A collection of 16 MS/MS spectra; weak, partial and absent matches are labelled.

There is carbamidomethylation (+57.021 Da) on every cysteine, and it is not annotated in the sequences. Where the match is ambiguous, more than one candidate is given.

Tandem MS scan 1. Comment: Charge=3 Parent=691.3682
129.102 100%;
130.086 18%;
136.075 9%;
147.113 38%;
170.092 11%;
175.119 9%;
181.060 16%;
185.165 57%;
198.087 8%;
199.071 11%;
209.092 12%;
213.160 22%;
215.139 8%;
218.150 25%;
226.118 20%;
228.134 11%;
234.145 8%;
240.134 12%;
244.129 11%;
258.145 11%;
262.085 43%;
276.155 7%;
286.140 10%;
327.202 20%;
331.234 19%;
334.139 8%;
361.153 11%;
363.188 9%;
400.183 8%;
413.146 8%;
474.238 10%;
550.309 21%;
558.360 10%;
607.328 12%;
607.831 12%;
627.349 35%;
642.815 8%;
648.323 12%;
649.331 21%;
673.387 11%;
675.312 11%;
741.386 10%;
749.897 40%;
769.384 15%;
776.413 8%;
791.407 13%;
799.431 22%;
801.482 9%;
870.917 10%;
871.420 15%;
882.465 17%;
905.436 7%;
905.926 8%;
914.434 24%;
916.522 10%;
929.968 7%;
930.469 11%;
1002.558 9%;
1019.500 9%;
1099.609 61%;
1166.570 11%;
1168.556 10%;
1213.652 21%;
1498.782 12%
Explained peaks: 129.102 y1-H2O, 130.086 y1-NH3, 147.113 y1, 185.165 a2, 213.160 b2, 218.150 y2, 228.134 internal-LN, 244.129 internal-KD, 262.085 internal-NM[Oxidation], 286.140 internal-GLN[Deamidated], 327.202 b3, 331.234 y3, 361.153 internal-NM[Oxidation]V, 400.183 internal-NGLN[Deamidated], 474.238 b4, 550.309 y10²⁺, 558.360 y5, 673.387 y6, 741.386 y14-NH3²⁺, 749.897 y14²⁺, 799.431 y15²⁺, 801.482 y7, 929.968 y17²⁺, 930.469 y17²⁺ 13C, 1002.558 y9, 1099.609 y10, 1498.782 y14
Suggested sequence: VLNM[Oxidation]VNGLN[Deamidated]PSNKDQVLAK with an M+1 precursor
Match confidence: 85%
Monoisotopic mass: 2070.0779 Da
Cleavages seen: 12 of 18
Neutral mass: 2071.083 Da (M+1 peak)

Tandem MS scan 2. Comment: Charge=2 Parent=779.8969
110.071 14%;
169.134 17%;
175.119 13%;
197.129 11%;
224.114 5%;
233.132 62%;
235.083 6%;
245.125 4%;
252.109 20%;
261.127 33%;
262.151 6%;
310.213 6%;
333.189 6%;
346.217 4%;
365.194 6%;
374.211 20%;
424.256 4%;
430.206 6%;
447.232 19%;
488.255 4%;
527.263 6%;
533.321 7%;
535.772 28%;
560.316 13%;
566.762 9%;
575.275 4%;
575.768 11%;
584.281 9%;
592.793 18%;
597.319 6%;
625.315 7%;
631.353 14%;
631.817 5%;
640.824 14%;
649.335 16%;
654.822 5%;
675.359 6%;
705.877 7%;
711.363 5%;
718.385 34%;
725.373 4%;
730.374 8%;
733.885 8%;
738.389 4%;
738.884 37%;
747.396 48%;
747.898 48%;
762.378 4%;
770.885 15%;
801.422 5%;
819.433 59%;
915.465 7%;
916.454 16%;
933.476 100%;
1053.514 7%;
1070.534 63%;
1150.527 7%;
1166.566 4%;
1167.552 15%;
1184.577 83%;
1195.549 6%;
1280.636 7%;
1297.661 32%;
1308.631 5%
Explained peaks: 110.071 H immonium, 175.119 y1, 197.129 b2-CH4SO, 224.114 internal-NH-CO, 233.132 a2, 245.125 y2-NH3, 252.109 internal-NH, 261.127 b2, 262.151 y2, 310.213 b3-CH4SO, 333.189 y3, 346.217 a3, 365.194 internal-INH, 374.211 b3, 424.256 b4-CH4SO, 430.206 y4-NH3, 447.232 y4, 488.255 b4, 527.263 y10-NH3²⁺, 535.772 y10²⁺, 560.316 y5, 584.281 y11-NH3²⁺, 592.793 y11²⁺, 597.319 a5, 625.315 b5, 631.353 y6, 640.824 y12-NH3²⁺, 649.335 y12²⁺, 675.359 b6-CH4SO, 705.877 y13²⁺, 718.385 y7, 747.396 parent-CH4SO²⁺, 747.898 parent-CH4SO²⁺ 13C, 770.885 parent-NH3²⁺, 801.422 y8-H2O, 819.433 y8, 915.465 y9-H2O, 916.454 y9-NH3, 933.476 y9, 1053.514 y10-NH3, 1070.534 y10, 1166.566 y11-H2O, 1167.552 y11-NH3, 1184.577 y11, 1280.636 y12-NH3, 1297.661 y12
Suggested sequence: M[Oxidation]IINHNTSAINASR with an M+1 precursor
Match confidence: 99%
Monoisotopic mass: 1556.7729 Da
Cleavages seen: 13 of 13
Neutral mass: 1557.779 Da (M+1 peak)

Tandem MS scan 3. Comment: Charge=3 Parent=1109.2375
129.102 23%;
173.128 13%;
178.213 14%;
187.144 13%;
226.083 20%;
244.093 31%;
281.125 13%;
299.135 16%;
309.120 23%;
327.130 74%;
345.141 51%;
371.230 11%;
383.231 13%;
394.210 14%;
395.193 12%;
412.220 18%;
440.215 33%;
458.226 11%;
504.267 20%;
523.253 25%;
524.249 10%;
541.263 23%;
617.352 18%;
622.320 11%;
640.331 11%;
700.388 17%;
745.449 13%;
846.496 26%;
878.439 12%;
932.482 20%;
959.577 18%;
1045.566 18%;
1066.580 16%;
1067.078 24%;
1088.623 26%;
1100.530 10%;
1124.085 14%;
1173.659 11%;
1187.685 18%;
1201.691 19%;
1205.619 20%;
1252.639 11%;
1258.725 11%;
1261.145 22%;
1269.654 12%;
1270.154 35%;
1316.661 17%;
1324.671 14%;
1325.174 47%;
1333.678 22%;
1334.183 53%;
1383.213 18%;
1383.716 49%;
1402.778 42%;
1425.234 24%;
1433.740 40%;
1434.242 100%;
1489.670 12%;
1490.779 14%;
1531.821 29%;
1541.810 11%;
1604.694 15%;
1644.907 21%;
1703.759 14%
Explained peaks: nothing assigned
Suggested sequence: no peptide assigned
Neutral mass: 3324.691 Da

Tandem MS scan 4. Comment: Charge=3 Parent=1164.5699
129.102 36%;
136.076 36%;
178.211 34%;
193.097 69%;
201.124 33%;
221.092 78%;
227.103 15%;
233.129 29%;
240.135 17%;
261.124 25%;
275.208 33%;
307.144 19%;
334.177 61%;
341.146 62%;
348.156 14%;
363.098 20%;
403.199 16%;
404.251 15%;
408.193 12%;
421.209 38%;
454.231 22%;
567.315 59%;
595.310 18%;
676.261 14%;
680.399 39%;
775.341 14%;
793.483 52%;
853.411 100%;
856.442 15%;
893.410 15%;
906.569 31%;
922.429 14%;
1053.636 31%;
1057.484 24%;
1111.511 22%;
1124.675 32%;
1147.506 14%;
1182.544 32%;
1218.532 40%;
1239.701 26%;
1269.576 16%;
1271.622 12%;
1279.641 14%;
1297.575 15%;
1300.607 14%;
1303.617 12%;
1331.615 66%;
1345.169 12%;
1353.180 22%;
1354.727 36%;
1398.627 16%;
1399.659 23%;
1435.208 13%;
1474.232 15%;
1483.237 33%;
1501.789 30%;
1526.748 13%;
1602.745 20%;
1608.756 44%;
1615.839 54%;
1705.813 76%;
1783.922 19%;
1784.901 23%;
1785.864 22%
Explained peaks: nothing assigned
Suggested sequence: unidentified
Neutral mass: 3490.688 Da

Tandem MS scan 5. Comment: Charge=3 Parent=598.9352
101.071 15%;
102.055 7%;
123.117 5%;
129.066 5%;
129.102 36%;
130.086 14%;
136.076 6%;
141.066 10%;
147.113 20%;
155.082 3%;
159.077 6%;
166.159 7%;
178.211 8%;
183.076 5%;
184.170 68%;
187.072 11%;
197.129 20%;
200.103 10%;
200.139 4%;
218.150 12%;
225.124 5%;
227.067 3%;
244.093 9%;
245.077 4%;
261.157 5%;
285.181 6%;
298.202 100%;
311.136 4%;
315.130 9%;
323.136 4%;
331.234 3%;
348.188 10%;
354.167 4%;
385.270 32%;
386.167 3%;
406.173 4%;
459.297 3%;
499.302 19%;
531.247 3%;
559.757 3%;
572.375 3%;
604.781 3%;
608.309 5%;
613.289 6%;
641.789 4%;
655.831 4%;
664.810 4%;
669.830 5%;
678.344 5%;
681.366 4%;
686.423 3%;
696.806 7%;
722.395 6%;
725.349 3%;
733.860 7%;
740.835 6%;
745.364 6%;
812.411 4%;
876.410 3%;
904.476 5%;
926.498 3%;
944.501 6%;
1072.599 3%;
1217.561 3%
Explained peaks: 101.071 Q immonium, 129.102 y1-H2O, 130.086 y1-NH3, 136.076 Y immonium, 147.113 y1, 159.077 a2, 187.072 b2, 261.157 y2, 315.130 b3, 348.188 y3, 386.167 b4, 559.757 y9²⁺, 608.309 y5, 681.366 y6-CH4SO, 696.806 y11-NH3²⁺, 740.835 y12²⁺, 745.364 y6, 812.411 y7-CH4SO, 876.410 y7, 1217.561 y10-CH4SO
Suggested sequence: ADQAQYNQMHM[Oxidation]LSNK
Match confidence: 99%
Monoisotopic mass: 1793.7825 Da
Cleavages seen: 10 of 14
Neutral mass: 1793.784 Da

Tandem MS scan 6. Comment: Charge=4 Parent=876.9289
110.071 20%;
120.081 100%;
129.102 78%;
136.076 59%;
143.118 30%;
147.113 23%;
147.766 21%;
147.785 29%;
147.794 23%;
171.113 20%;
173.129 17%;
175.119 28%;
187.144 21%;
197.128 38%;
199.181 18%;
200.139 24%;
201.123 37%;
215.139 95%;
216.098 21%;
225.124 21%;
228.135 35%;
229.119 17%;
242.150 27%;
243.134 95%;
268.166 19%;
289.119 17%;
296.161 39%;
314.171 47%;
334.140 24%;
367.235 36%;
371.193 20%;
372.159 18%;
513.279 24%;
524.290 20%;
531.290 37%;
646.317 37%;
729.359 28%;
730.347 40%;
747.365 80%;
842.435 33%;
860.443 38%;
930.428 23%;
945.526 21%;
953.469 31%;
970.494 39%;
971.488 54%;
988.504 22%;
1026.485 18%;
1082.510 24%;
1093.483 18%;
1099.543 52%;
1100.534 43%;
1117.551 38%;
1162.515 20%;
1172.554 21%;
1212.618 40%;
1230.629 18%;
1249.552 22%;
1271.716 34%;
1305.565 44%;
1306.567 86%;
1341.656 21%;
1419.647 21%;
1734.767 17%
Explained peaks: nothing assigned
Suggested sequence: no confident match
Neutral mass: 3503.686 Da

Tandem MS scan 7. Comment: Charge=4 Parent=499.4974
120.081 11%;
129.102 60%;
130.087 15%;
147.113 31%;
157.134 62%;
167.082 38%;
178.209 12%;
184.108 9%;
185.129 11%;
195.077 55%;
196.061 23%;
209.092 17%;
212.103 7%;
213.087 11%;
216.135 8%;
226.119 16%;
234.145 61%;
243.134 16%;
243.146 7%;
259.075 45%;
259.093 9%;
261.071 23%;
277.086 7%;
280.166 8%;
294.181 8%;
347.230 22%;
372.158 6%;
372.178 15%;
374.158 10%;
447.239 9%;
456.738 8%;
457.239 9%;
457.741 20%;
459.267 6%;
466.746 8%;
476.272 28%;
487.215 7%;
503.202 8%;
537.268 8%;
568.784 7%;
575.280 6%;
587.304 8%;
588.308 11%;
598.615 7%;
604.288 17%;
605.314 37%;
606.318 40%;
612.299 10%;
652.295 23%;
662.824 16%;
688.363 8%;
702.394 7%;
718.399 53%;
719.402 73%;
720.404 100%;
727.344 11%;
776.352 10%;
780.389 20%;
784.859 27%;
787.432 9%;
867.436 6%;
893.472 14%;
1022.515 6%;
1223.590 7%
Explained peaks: 120.081 F immonium, 129.102 y1-H2O, 130.087 y1-NH3, 147.113 y1, 157.134 a2, 185.129 b2, 294.181 y2, 447.239 y7²⁺, 487.215 internal-NKN[Deamidated]E, 537.268 y4, 568.784 y9²⁺, 604.288 y15³⁺, 612.299 y10²⁺, 652.295 y5, 662.824 y11²⁺, 727.344 y12²⁺, 776.352 y13-NH3²⁺, 780.389 y6, 784.859 y13²⁺, 893.472 y7, 1022.515 y8, 1223.590 y10
Suggested sequence: AINKN[Deamidated]ETSNELKDENFK
Match confidence: 85%
Could also be: AIN[Deamidated]KNETSNELKDENFK (prob. 15%)
Monoisotopic mass: 1993.9593 Da
Cleavages seen: 13 of 16
Neutral mass: 1993.960 Da

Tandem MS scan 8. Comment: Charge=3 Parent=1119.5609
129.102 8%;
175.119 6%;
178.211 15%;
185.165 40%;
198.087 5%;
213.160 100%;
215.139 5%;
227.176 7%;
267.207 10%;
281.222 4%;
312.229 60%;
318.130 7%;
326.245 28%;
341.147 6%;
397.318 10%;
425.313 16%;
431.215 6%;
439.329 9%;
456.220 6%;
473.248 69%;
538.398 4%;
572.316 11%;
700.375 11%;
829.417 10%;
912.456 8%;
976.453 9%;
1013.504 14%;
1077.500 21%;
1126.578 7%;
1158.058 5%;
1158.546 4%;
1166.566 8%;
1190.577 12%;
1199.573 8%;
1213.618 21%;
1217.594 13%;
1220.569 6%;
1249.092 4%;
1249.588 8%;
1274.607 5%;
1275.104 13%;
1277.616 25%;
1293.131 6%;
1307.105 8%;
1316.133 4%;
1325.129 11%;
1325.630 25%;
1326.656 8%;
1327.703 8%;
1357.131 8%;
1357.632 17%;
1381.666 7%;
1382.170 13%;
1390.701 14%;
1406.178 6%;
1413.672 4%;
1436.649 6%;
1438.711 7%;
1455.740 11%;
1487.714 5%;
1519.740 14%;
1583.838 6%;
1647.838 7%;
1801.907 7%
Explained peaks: nothing assigned
Suggested sequence: no confident match
Neutral mass: 3355.661 Da

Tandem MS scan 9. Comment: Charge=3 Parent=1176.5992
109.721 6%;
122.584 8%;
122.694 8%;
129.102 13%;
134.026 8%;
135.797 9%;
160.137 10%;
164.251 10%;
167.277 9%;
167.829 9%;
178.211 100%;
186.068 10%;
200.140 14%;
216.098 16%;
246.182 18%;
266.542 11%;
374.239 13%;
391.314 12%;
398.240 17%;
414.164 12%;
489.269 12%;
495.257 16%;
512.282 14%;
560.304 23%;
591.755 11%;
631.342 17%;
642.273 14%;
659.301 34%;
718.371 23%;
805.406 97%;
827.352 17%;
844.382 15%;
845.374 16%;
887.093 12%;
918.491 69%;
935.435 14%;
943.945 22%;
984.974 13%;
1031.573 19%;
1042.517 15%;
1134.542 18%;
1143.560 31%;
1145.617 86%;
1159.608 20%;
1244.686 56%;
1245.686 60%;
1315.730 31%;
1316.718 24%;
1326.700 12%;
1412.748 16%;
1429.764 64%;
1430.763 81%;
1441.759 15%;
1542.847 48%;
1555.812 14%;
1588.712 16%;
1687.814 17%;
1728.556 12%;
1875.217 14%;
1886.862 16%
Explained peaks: 129.102 y1-H2O, 216.098 b2, 246.182 y2, 374.239 y3, 398.240 internal-AVIN, 414.164 b4-H2O, 489.269 y4, 560.304 y5, 631.342 y6, 642.273 b6-NH3, 659.301 b6, 718.371 y7, 805.406 y8, 827.352 b8-NH3, 844.382 b8, 845.374 b8 13C, 918.491 y9, 935.435 b18-NH3²⁺, 943.945 b18²⁺, 1031.573 y10, 1145.617 y11, 1244.686 y12, 1245.686 y12 13C, 1315.730 y13, 1316.718 y13 13C, 1412.748 y14-NH3, 1429.764 y14, 1430.763 y14 13C, 1542.847 y15, 1886.862 b18
Suggested sequence: NTTDNLNASNEAN[Deamidated]KVVEAVINAVNLISSAADQVK
Match confidence: 50%
Could also be: NTTDNLNASN[Deamidated]EANKVVEAVINAVNLISSAADQVK (prob. 40%); NTTDNLN[Deamidated]ASNEANKVVEAVINAVNLISSAADQVK (prob. 10%)
Neutral mass: 3526.776 Da

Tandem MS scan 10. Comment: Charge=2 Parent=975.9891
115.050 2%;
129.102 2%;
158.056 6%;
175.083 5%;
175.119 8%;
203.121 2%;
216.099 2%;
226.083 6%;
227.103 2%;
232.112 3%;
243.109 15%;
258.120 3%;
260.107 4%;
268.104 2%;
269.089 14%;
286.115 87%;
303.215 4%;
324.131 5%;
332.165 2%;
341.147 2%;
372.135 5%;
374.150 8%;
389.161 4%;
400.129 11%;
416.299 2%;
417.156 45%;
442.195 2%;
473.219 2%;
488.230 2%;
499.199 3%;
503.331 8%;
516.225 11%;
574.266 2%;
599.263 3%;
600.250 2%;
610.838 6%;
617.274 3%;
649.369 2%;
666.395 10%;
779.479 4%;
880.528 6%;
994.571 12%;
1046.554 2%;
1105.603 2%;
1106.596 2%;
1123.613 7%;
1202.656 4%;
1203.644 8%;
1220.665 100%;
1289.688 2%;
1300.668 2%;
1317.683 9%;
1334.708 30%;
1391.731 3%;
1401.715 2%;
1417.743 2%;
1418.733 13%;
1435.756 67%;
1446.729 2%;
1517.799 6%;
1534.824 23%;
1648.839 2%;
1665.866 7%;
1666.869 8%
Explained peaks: 175.119 y1, 216.099 internal-TN, 227.103 internal-PE, 232.112 internal-QM-CO, 260.107 internal-QM, 303.215 y2, 332.165 internal-MVT, 341.147 internal-NPE, 416.299 y3, 442.195 internal-TNPE, 503.331 y4, 610.838 y10²⁺, 649.369 y5-NH3, 666.395 y5, 779.479 y6, 880.528 y7, 994.571 y8, 1105.603 y9-H2O, 1106.596 y9-NH3, 1123.613 y9, 1202.656 y10-H2O, 1203.644 y10-NH3, 1220.665 y10, 1317.683 y11-NH3, 1334.708 y11, 1417.743 y12-H2O, 1418.733 y12-NH3, 1435.756 y12, 1517.799 y13-NH3, 1534.824 y13, 1648.839 y14-NH3, 1665.866 y14, 1666.869 y14 13C
Suggested sequence: [Acetyl]-N[Deamidated]QMVTNPENTIYSIKR
Match confidence: 75%
Could also be: [Acetyl]-NQ[Deamidated]MVTNPENTIYSIKR (prob. 20%)
Neutral mass: 1949.964 Da

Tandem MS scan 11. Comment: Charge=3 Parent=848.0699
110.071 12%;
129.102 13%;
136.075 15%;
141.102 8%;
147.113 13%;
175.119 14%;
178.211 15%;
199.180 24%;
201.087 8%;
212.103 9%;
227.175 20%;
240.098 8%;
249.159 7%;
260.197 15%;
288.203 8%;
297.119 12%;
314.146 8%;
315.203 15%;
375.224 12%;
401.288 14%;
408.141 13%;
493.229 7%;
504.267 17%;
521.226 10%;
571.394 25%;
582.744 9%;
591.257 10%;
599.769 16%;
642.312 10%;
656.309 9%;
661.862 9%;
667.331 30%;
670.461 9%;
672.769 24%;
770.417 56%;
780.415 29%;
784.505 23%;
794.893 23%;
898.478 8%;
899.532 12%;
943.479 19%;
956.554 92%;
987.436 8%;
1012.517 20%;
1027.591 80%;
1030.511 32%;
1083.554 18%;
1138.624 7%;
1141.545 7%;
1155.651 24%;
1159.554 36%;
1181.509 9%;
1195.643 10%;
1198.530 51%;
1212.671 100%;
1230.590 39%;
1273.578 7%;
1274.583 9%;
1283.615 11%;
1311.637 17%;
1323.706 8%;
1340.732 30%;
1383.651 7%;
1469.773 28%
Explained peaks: 129.102 y1-H2O, 136.075 Y immonium, 147.113 y1, 260.197 y2, 314.146 b5-H2O²⁺, 375.224 y3, 408.141 internal-YED, 493.229 internal-ESYL, 504.267 y4, 521.226 internal-LYED, 667.331 y5, 780.415 y6, 943.479 y7, 1030.511 y8, 1159.554 y9, 1230.590 y10, 1311.637 b11
Suggested sequence: NDKWTGWVPNIAESYLYEDIK with an M+1 precursor
Match confidence: 50%
Could also be: NDKWTGWVPN[Deamidated]IAESYLYEDIK (prob. 30%); N[Deamidated]DKWTGWVPNIAESYLYEDIK (prob. 10%)
Neutral mass: 2541.188 Da (M+1 peak)

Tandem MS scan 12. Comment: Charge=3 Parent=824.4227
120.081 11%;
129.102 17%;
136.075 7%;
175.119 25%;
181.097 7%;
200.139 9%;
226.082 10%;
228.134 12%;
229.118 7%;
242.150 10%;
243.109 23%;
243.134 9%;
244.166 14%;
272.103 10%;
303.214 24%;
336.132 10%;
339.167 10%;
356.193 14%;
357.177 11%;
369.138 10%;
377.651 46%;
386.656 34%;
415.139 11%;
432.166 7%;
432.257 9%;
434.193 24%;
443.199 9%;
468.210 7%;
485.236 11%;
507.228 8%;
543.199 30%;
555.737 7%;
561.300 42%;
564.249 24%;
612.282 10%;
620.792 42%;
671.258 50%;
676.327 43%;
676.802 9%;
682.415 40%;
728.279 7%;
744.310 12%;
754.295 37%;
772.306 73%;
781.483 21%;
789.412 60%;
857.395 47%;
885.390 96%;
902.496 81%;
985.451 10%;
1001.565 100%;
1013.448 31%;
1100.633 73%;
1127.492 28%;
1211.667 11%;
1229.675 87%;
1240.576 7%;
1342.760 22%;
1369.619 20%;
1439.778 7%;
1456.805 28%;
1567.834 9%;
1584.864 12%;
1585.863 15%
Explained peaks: 175.119 y1, 303.214 y2, 339.167 internal-NLE-H2O, 356.193 internal-IQN, 357.177 internal-NLE, 432.257 y3, 485.236 internal-QNLE, 561.300 y4, 676.327 y5, 789.412 y6, 902.496 y7, 1001.565 y8, 1100.633 y9, 1211.667 y10-H2O, 1229.675 y10, 1342.760 y11, 1439.778 y12-NH3, 1456.805 y12, 1567.834 y13-NH3, 1584.864 y13, 1585.863 y13 13C
Suggested sequence: [Acetyl]-MAGN[Deamidated]QQTIQNLEVVLIDEEKR
Match confidence: 55%
Could also be: [Acetyl]-MAGNQQTIQNLEVVLIDEEKR with an M+1 precursor (prob. 20%); [Acetyl]-MAGNQ[Deamidated]QTIQNLEVVLIDEEKR (prob. 10%); [Acetyl]-MAGNQQ[Deamidated]TIQNLEVVLIDEEKR (prob. 5%)
Neutral mass: 2470.246 Da

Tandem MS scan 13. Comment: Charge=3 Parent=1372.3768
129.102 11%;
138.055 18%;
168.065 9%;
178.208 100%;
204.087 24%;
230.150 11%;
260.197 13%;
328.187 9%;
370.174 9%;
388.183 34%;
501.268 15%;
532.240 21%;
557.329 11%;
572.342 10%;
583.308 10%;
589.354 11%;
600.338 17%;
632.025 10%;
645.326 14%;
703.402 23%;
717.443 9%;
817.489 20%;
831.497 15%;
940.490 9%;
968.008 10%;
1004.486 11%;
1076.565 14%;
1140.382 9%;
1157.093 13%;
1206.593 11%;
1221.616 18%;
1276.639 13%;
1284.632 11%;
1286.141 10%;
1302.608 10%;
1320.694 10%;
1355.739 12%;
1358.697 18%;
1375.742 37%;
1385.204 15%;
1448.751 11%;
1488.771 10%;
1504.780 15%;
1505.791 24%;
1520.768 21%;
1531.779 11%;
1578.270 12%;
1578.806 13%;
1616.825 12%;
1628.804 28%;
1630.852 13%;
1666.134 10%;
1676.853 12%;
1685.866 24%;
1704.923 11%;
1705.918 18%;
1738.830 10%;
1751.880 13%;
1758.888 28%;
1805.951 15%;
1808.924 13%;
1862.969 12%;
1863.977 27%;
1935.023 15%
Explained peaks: nothing assigned
Suggested sequence: unassigned
Neutral mass: 4114.109 Da

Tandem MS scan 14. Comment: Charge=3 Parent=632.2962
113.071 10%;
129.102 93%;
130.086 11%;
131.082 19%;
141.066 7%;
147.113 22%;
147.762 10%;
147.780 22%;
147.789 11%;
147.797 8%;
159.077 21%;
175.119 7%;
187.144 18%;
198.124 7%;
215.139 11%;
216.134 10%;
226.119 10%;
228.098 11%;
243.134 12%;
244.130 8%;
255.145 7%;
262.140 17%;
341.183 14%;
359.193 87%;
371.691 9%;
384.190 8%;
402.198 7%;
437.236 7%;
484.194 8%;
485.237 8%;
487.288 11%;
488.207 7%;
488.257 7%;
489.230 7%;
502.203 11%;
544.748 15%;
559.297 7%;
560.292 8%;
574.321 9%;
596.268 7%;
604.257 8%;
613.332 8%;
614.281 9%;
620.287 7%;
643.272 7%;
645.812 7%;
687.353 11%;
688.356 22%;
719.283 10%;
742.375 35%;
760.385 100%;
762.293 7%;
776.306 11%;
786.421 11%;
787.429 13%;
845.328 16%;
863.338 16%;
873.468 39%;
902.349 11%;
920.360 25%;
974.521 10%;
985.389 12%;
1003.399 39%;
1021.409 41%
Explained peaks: 129.102 y1-H2O, 130.086 y1-NH3, 131.082 a2, 141.066 b2-H2O, 147.113 y1, 159.077 b2, 187.144 internal-TL-CO, 198.124 internal-SK-H2O, 215.139 internal-TL, 216.134 internal-SK, 228.098 b3-H2O, 243.134 internal-LE, 244.130 y2-H2O, 262.140 y2, 341.183 y3-H2O, 359.193 y3, 371.691 y7-H2O²⁺, 402.198 internal-EGSK, 437.236 y8²⁺, 487.288 y4, 489.230 b5, 502.203 b11-H2O²⁺, 574.321 y5, 604.257 b6, 613.332 y6-H2O, 645.812 y13²⁺, 719.283 b7, 742.375 y7-H2O, 760.385 y7, 776.306 b8, 845.328 b9-H2O, 863.338 b9, 873.468 y8, 902.349 b10-H2O, 920.360 b10, 974.521 y9, 1003.399 b11-H2O, 1021.409 b11
Suggested sequence: GTSDKN[Deamidated]N[Deamidated]GSGTLEGSKPDK with an M+1 precursor
Match confidence: 99%
Monoisotopic mass: 1892.8599 Da
Cleavages seen: 14 of 18
Neutral mass: 1893.867 Da (M+1 peak)

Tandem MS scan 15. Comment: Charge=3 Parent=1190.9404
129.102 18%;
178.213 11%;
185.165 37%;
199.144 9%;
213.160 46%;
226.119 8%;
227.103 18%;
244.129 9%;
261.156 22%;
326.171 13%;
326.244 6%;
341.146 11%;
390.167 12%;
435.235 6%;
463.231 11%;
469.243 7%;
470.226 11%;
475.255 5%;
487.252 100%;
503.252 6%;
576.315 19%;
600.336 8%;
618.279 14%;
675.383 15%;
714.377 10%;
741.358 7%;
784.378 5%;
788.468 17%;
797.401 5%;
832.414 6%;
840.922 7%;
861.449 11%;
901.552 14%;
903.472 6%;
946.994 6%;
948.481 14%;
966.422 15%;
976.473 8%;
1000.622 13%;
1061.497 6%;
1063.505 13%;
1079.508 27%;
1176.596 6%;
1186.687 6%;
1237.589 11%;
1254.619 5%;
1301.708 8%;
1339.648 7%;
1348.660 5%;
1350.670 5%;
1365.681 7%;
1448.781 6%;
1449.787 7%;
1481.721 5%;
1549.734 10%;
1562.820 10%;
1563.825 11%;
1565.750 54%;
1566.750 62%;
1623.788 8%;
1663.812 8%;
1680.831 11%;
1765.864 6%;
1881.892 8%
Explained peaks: 129.102 y1-H2O, 185.165 a2, 213.160 b2, 227.103 internal-PE, 244.129 y4²⁺, 261.156 y2, 326.171 internal-PLD, 326.244 b3, 341.146 internal-PEN, 390.167 internal-PEY, 463.231 internal-PLDH, 469.243 y4-H2O, 470.226 y4-NH3, 487.252 y4, 503.252 internal-IPEY, 576.315 internal-PLDHI, 600.336 y5, 618.279 internal-PEYID, 675.383 internal-PLDHIV, 714.377 y6, 788.468 b7, 861.449 y7, 901.552 b8, 903.472 b16²⁺, 946.994 b17²⁺, 948.481 y8, 1000.622 b9, 1063.505 y9, 1176.596 y10, 1186.687 b11, 1301.708 b12, 1339.648 y11, 1448.781 b13, 1449.787 b13 13C, 1562.820 b14, 1563.825 b14 13C, 1565.750 y13, 1566.750 y13 13C, 1765.864 y15
Suggested sequence: VILPLDHIVADDFNKN[Deamidated]SIPEYIDSFNIPENK
Match confidence: 55%
Could also be: VILPLDHIVADDFN[Deamidated]KNSIPEYIDSFNIPENK (prob. 45%)
Neutral mass: 3569.799 Da

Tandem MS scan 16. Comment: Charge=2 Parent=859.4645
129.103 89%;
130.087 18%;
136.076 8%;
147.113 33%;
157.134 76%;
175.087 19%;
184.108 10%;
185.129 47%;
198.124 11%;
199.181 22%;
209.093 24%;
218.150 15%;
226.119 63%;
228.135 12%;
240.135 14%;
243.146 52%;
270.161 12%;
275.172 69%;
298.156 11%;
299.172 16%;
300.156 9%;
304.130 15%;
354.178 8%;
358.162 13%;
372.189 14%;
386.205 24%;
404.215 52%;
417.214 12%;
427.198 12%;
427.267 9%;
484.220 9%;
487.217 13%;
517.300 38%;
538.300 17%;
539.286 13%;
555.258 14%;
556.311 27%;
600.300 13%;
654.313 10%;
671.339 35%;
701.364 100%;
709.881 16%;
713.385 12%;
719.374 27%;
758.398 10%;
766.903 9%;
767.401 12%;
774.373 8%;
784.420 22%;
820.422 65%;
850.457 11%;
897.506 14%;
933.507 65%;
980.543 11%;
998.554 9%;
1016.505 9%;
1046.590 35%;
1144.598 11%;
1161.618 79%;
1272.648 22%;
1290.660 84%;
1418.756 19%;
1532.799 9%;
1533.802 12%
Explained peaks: 129.103 y1-H2O, 130.087 y1-NH3, 147.113 y1, 157.134 a2, 185.129 b2, 218.150 y2, 228.135 internal-LN, 243.146 internal-NK, 275.172 y3, 299.172 b3, 300.156 internal-LEG, 304.130 internal-TW[Oxidation], 354.178 internal-NKE-H2O, 358.162 internal-EDI, 372.189 internal-NKE, 386.205 y4-H2O, 404.215 y4, 417.214 internal-LTW[Oxidation], 427.267 b4, 487.217 internal-NKED, 517.300 y5, 538.300 b5-H2O, 539.286 b5-NH3, 556.311 b5, 654.313 b6-NH3, 671.339 b6, 701.364 y6-H2O, 709.881 y12²⁺, 719.374 y6, 766.903 y13²⁺, 767.401 b7-NH3, 784.420 b7, 820.422 y7, 850.457 parent-NH3²⁺, 897.506 b8, 933.507 y8, 980.543 b9-H2O, 998.554 b9, 1046.590 y9, 1144.598 y10-NH3, 1161.618 y10, 1272.648 y11-H2O, 1290.660 y11, 1418.756 y12, 1532.799 y13, 1533.802 y13 13C
Suggested sequence: ALNKEDILTW[Oxidation]LEGAK with an M+1 precursor
Match confidence: 99%
Monoisotopic mass: 1715.9094 Da
Cleavages seen: 13 of 14
Neutral mass: 1716.914 Da (M+1 peak)

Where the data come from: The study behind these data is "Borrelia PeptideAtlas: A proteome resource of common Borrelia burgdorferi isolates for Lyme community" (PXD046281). Sampled organism(s): Borreliella burgdorferi.